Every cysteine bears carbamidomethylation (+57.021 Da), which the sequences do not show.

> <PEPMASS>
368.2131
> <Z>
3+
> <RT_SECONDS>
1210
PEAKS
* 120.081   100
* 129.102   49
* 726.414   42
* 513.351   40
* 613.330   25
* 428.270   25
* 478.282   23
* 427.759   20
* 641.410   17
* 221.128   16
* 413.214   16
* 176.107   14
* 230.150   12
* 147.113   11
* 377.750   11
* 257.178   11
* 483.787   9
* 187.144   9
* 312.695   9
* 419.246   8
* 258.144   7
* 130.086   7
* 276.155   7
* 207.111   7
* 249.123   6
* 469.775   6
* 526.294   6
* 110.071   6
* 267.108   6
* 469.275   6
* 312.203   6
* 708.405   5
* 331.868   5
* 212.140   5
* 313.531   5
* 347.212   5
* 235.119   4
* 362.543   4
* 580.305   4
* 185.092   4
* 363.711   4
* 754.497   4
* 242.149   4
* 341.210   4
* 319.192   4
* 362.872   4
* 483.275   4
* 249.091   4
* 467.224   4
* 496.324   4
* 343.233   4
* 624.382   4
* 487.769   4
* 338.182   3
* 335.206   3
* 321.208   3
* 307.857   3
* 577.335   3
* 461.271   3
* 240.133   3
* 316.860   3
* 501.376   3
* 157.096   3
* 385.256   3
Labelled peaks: y1 (147.11); y2 (276.16); y3 (413.21); y3^2 (207.11); y4 (526.29); y5 (613.33); y6 (726.41); y6^2 (363.71); y7^2 (427.76); y8^2 (478.28); y8^3 (319.19); b2 (249.12); b5 (577.34); y1-18 (129.10); y1-17 (130.09); y2-18 (258.14); y6-18 (708.41); y7-17^2 (419.25); y8-18^2 (469.28); a2 (221.13); int TK-18 (212.14); int TK (230.15); int HE (267.11); int SLH (338.18); int TKL (343.23); int SLHE (467.22); imm. H (110.07); imm. F (120.08); y8-18^2+i (469.78)
Peptide: FTKLSLHEK
Confidence: near certain, 99%
Could also be: none close
Mods: none
Formula: C51H83N13O14
Calculated mass: 1101.6182 Da
Error: -0.7 ppm
Intensity explained: 63%
Bond coverage: 8 of 8

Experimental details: Sample conditions: run type: standard. Fragmentation = HCD. Material: synthetic peptides.